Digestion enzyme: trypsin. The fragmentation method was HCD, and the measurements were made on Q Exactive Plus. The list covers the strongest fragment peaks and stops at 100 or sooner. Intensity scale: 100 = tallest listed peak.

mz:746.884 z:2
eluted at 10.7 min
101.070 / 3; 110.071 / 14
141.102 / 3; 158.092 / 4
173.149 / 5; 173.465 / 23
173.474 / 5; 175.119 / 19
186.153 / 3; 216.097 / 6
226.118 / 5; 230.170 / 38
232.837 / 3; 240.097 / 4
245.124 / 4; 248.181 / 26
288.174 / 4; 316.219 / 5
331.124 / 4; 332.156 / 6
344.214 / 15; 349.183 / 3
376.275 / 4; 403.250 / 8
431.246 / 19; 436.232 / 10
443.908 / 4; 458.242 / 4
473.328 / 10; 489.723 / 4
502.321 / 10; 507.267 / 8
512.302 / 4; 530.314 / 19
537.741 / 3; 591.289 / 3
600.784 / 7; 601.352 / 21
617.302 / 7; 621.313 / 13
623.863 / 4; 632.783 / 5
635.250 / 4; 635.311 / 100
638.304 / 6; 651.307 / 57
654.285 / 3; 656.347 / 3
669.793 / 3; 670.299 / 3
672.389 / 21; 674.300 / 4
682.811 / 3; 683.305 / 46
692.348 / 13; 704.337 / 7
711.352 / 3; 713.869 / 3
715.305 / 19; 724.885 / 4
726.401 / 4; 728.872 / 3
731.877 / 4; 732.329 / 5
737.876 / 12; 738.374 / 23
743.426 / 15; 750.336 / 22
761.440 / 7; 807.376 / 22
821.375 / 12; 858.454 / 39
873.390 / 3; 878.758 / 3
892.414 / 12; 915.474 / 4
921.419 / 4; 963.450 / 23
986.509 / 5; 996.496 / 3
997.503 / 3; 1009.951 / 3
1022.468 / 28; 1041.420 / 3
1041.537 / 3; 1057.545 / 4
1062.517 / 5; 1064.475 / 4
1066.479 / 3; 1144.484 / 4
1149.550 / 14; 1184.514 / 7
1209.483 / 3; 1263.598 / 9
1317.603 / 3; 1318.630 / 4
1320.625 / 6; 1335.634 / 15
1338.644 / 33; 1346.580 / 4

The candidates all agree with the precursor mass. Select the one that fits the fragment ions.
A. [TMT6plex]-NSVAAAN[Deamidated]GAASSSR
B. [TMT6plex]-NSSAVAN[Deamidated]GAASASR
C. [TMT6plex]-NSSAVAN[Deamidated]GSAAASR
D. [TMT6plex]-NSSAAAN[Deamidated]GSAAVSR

[TMT6plex]-NSVAAAN[Deamidated]GAASSSR (A).

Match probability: 99%
Identified fragments:
mz,ion
158.092,y1-NH3
175.119,y1
230.170,cleaved tag
245.124,y2-NH3
316.219,a1
332.156,y3-NH3
344.214,b1
349.183,y3
403.250,a2
431.246,b2
502.321,a3
512.302,b3-H2O
530.314,b3
601.352,b4
617.302,y7-H2O
635.311,y7
672.389,b5
726.401,b6-NH3
732.329,y8-H2O
737.876,precursor-H2O^2
738.374,precursor-NH3^2
743.426,b6
750.336,y8
821.375,y9
858.454,b7
892.414,y10
915.474,b8
963.450,y11
986.509,b9
1057.545,b10
1062.517,y12
1149.550,y13